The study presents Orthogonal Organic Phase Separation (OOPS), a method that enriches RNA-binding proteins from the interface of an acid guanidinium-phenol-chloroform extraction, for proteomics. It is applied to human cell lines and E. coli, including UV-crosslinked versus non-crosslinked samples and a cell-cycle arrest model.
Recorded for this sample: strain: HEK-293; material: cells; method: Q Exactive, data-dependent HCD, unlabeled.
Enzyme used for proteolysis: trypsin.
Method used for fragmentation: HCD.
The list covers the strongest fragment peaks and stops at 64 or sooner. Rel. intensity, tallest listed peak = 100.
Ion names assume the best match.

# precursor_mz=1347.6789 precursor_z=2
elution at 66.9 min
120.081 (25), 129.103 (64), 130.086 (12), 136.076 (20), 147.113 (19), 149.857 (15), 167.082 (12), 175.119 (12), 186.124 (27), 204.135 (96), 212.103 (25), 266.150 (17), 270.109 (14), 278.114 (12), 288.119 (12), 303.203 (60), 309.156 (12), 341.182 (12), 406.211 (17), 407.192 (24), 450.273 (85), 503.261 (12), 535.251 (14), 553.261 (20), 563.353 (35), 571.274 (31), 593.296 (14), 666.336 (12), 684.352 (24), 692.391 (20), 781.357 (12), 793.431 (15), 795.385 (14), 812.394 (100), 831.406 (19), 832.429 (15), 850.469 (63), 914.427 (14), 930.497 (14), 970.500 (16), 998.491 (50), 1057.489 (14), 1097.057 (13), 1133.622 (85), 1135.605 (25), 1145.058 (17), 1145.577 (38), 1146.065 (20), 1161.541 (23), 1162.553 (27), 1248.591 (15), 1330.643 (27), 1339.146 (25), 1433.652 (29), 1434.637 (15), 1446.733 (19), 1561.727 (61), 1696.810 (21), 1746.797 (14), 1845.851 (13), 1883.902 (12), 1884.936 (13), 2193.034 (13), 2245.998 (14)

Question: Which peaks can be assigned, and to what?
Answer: 147.11 is y1 +K; 204.14 is y2 +G; 303.20 is y3 +V; 450.27 is y4 +F; 563.35 is y5 +I; 692.39 is y6 +E; 793.43 is y7 +T; 850.47 is y8 +G; 1133.62 is y11 +PSV; 1446.73 is y14 +GQQ; 1145.06 is y22²⁺; 406.21 is b4; 503.26 is b5 +P; 812.39 is b8 +PPD; 998.49 is b10 +SV; 1161.54 is b11 +Y; 1248.59 is b12 +S; 1433.65 is b14 +GQ; 1561.73 is b15 +Q; 781.36 is b15²⁺; 129.10 is y1-H2O; 130.09 is y1-NH3; 186.12 is y2-H2O; 914.43 is b18-NH3²⁺; 1883.90 is b19-H2O; 1057.49 is b21-H2O²⁺; 970.50 is a10; 1339.15 is precursor-NH3²⁺; 212.10 is int GGP; 270.11 is int GTE-H2O; 278.11 is int YGG; 288.12 is int GTE; 309.16 is int GGPP; 341.18 is int PSVG; 407.19 is int PPPD; 571.27 is int PSVGTE; 593.30 is int PPPDSV; 120.08 is imm. F; 136.08 is imm. Y; 1162.55 is b11+i

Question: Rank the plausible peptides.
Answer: KYGGPPPDSVYSGQQPSVGTEIFVGK
Confidence in the match: confident
Alternatives: none

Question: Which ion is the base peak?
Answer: Identity of m/z 812.394: b8 - the first 8 residues (KYGGPPPD), charge 1+.